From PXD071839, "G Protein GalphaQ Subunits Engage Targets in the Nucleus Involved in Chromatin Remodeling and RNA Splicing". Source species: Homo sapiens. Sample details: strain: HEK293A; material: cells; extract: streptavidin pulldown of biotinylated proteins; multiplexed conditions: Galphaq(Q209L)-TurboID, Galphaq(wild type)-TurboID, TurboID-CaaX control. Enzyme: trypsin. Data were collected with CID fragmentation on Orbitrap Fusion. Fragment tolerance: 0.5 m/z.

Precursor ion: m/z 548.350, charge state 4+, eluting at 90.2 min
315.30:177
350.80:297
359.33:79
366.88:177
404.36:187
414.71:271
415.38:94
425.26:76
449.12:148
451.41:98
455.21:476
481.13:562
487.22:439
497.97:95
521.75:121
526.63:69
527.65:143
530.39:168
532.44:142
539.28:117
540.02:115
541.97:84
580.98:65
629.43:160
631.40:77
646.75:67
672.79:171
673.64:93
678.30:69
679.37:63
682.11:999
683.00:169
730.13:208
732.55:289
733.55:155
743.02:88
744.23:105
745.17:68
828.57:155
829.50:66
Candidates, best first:
#1 [+304.2071]-VPQAQPTK[+304.2071]PALK[+304.2071] (confidence 0.99)
Mods: a TMTpro tag on the N-terminus, a TMTpro tag on K8 and a TMTpro tag on K12; Chemical formula: C82[13C]21H175N19[15N]6O25; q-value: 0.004; Protein match: Double-stranded RNA-binding protein Staufen homolog 1 (STAU1, O95793); Location: 356-367; Protein's organism: Homo sapiens
Assigned peaks: 451.41: y(1), 732.55: y(4), 366.88: y(4)^2, 682.11: y(7)^2, 455.21: y(7)^3, 404.36: b(1), 629.43: b(3), 828.57: b(5), 730.13: b(8)^2, 733.55: y(4) M+1, 829.50: b(5) M+1